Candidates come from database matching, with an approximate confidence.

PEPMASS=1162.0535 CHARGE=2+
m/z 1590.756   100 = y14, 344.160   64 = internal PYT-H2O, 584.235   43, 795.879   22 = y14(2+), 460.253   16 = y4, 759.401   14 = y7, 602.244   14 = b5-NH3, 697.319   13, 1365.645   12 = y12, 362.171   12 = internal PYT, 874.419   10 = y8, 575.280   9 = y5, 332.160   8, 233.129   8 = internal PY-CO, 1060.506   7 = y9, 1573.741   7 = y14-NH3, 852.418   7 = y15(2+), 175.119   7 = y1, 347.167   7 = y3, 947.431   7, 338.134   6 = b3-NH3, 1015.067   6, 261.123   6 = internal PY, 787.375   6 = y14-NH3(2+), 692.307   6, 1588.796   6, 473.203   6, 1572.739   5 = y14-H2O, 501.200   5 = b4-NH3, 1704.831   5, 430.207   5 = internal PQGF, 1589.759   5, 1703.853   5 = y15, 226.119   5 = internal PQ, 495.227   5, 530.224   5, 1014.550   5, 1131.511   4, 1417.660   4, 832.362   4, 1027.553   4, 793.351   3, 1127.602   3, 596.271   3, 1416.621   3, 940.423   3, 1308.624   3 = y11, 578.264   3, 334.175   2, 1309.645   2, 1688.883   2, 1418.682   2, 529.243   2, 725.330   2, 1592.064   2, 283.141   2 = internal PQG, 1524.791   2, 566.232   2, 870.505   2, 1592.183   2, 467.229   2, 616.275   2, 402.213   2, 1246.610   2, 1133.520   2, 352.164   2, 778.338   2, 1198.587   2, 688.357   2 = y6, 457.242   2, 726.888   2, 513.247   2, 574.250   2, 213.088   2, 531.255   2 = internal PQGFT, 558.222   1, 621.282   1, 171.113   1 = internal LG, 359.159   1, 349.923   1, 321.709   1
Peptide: QEPYTLPQGFTWDALDLGDR selected as M+1 [about even] or Q(+0.98)EPYTLPQGFTWDALDLGDR [less likely]
A deamidated peptide is hard to tell from a heavier isotope of the unmodified one.
Source protein: Glycylpeptide N-tetradecanoyltransferase 1 (NMT1, P30419)
Residues: 147-166
Species: Homo sapiens

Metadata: The sample was obtained from Homo sapiens. Sample conditions: run type: fraction series; strain: Hep3B; material: cells; health: hepatocellular carcinoma; method: Q Exactive, data-dependent LC-MS/MS; fraction: fraction 10. Fragmentation used: HCD.